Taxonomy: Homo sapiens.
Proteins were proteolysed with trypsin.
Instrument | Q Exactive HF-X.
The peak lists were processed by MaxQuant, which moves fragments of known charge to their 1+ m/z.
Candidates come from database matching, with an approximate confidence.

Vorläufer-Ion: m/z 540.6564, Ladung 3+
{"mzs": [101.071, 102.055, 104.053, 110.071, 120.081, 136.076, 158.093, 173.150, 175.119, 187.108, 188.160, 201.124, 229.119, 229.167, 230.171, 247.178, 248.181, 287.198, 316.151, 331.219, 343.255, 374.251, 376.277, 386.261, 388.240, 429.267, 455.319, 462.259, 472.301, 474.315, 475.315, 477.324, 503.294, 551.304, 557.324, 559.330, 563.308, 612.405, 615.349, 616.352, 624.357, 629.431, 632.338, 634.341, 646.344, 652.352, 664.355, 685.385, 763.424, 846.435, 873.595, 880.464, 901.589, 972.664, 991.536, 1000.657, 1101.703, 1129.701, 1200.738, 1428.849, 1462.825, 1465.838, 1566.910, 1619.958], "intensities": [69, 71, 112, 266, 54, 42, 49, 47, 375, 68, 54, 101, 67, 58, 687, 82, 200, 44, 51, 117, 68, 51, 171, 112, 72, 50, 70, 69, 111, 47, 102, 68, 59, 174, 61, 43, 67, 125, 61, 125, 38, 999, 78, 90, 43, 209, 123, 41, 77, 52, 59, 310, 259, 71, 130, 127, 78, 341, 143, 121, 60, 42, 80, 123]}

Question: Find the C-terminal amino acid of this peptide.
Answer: R, arginine.

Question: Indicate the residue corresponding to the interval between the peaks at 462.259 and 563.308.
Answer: The peaks are 101.049 apart, matching threonine (T) with residue mass 101.048.

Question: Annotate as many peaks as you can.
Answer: {"imm M": 104.053, "y1-NH3": 158.093, "y1": 175.119, "whole tag": 230.171, "b1": 331.219, "b2": 462.259, "b3": 563.308, "y3-NH3": 612.405, "y3": 629.431, "b4-H2O": 646.344, "b4": 664.355, "b5": 763.424, "b7": 991.536, "p": 1619.958}

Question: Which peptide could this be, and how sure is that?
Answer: (tmt)-TMTTVLDPK(tmt)R
Reliability: 0.99
Other contenders: none

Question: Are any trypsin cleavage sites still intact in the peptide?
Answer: 1, on the C-terminal side of K9.

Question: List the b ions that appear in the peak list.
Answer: b1, b2, b3, b4, b5 and b7.